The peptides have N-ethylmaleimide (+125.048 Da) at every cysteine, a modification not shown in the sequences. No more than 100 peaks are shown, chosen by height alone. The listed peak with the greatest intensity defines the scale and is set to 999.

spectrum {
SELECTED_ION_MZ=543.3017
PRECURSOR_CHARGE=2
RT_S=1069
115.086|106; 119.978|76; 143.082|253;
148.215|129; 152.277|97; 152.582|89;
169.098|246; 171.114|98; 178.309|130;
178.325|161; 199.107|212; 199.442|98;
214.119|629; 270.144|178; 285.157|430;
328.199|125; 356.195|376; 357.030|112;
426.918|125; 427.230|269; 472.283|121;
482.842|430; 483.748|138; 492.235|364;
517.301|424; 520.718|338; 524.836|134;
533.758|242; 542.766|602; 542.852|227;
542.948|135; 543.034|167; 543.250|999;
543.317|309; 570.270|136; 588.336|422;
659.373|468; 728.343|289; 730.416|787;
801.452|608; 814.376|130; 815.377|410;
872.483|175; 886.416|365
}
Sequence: AAAAAAAAPATTK (almost certain)
PTMs: none
Calculated monoisotopic mass: 1084.5877 Da
Explained intensity: 44%
Bond coverage: 7 of 12
Order not fixed by the main ion series: P9-K13
Fragment annotation: a(2) = 115.086; b(2) = 143.082; internal-AP = 169.098; b(3) = 214.119; internal-PAT = 270.144; b(4) = 285.157; a(5) = 328.199; b(5) = 356.195; b(6) = 427.230; y(5) = 517.301; y(6) = 588.336; y(7) = 659.373; y(8) = 730.416; y(9) = 801.452; y(10) = 872.483

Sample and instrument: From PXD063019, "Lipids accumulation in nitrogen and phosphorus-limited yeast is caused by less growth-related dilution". Species in the dataset: Yarrowia lipolytica and Rhodotorula toruloides. Experimental condition: strain: IFO0880; material: cells; method: label-free data-dependent acquisition, Orbitrap Fusion Lumos. Proteins were subjected to digestion with trypsin. Spectra were acquired by HCD fragmentation.